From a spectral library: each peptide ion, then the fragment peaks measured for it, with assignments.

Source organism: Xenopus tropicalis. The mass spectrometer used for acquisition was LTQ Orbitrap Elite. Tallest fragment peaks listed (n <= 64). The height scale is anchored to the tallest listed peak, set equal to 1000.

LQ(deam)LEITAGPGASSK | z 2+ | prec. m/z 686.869
102.055 36 imm(E),
110.071 10,
129.102 34 y1-H2O,
130.086 12 y1-NH3,
131.118 60,
147.112 28 y1,
175.119 12,
185.128 11,
187.144 10,
197.128 57,
199.180 32,
215.139 495 a2,
216.098 37 int(GAS),
225.123 81 b2-H2O,
234.144 46 y2,
242.149 148,
243.133 1000 b2,
268.164 17,
283.140 25 int(AGPG),
295.141 10,
310.211 11,
311.196 25,
314.172 19,
321.177 119 y3,
326.171 40 int(EIT-H2O),
338.207 27 b3-H2O,
344.181 10 int(EIT),
354.167 59 int(Q(deam)LE-H2O),
355.234 26,
356.217 221 b3,
371.191 21,
372.176 91 int(Q(deam)LE),
392.213 40 y4,
397.208 47,
400.178 26 int(PGASS),
418.188 10,
424.281 10,
437.211 34,
439.251 44,
440.242 10,
449.232 38 y5,
455.221 12,
457.205 12,
457.264 68 a4,
467.250 37 b4-H2O,
484.277 20,
485.259 173 b4,
510.294 18,
528.276 35 y6-H2O,
546.287 291 y6,
550.290 12,
568.291 30,
585.305 50,
603.309 540 y7,
656.343 11,
674.345 313 y8,
757.378 44 y9-H2O,
775.392 661 y9,
870.472 36 y10-H2O,
888.476 413 y10,
999.506 43 y11-H2O,
1017.519 223 y11,
1112.581 12,
1130.601 209 y12
Confidence: 99%